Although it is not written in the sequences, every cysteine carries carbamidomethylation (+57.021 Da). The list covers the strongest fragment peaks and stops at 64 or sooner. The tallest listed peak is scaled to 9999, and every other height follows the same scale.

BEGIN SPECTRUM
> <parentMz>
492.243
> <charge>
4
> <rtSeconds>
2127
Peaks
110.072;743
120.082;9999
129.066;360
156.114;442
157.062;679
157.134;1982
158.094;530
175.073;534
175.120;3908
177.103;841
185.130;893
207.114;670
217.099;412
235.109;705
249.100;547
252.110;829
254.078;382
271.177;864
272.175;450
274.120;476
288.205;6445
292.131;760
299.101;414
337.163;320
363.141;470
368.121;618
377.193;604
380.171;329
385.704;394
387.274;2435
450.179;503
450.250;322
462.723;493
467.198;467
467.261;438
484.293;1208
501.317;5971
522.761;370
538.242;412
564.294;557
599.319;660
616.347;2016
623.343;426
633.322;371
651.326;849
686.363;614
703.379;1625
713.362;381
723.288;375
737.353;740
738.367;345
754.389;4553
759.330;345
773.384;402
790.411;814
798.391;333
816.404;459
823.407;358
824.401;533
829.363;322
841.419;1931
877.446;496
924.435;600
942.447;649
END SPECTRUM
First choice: LAQHNSFSGFSSSDNVLR (secure)
Modified residues: none
Chemical formula: C84H128N26O29
Calculated monoisotopic mass: 1964.9341 Da
Explained intensity: 72%
Taxon: Homo sapiens
Neutral mass: 1964.943 Da
Order taken from the database: L1-A2, Q3-H4, S8-G9
Matched peaks:
* 110.072 = H immonium
* 120.082 = F immonium
* 157.062 = internal-SS-H2O
* 157.134 = a2
* 158.094 = y1-NH3
* 175.073 = internal-SS
* 175.120 = y1
* 185.130 = b2
* 207.114 = internal-SF-CO
* 217.099 = internal-SF-H2O
* 235.109 = internal-SF
* 252.110 = internal-HN
* 271.177 = y2-NH3
* 274.120 = internal-FSG-H2O
* 288.205 = y2
* 292.131 = internal-FSG
* 337.163 = internal-AQH
* 380.171 = internal-QHN
* 387.274 = y3
* 450.250 = b4
* 462.723 = b9-H2O^2
* 484.293 = y4-NH3
* 501.317 = y4
* 564.294 = b5
* 599.319 = y5-NH3
* 616.347 = y5
* 651.326 = b6
* 703.379 = y6
* 773.384 = y7-NH3
* 790.411 = y7
* 798.391 = b7
* 877.446 = y8
* 924.435 = b9-H2O
* 942.447 = b9

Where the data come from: The sample was sourced from Homo sapiens. Enzyme: trypsin. Ion dissociation was performed by HCD.